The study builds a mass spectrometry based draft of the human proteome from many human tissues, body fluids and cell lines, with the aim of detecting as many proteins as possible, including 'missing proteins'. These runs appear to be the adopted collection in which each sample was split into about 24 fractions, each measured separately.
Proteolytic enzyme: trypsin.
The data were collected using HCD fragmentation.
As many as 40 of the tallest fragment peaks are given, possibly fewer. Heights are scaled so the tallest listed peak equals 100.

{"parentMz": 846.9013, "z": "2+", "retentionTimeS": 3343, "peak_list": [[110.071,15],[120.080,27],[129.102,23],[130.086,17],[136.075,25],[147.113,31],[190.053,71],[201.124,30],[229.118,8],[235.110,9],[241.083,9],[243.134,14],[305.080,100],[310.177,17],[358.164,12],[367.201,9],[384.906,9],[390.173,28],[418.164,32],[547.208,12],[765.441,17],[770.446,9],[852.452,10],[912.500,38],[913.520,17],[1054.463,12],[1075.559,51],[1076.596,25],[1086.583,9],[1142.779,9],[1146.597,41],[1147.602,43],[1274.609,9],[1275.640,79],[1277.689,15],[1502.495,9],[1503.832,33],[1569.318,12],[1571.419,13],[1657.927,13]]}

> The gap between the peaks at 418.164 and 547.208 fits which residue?
Observed 129.044, residue mass 129.043, matched to glutamate (E).

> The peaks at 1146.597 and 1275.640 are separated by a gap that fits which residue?
The spacing of 129.043 matches glutamate (E), whose residue mass is 129.043.

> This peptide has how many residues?
It contains 13 residues.

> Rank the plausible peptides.
(+42.01)-M(+15.99)DIEAYFERIGYK - 99%

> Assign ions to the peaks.
120.080 imm. F | 129.102 y1-H2O | 130.086 y1-NH3 | 136.075 imm. Y | 147.113 y1 | 190.053 b1 | 201.124 int(DI-CO) | 229.118 int(DI) | 235.110 int(AY) | 241.083 b2-CH4SO | 243.134 int(IE) | 305.080 b2 | 310.177 y2 | 358.164 int(DIE) | 367.201 y3 | 390.173 a3 | 418.164 b3 | 547.208 b4 | 912.500 y7 | 1075.559 y8 | 1146.597 y9 | 1147.602 y9+i | 1275.640 y10

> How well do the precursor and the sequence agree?
m/z (calc) = 846.9005; error = +0.9 ppm.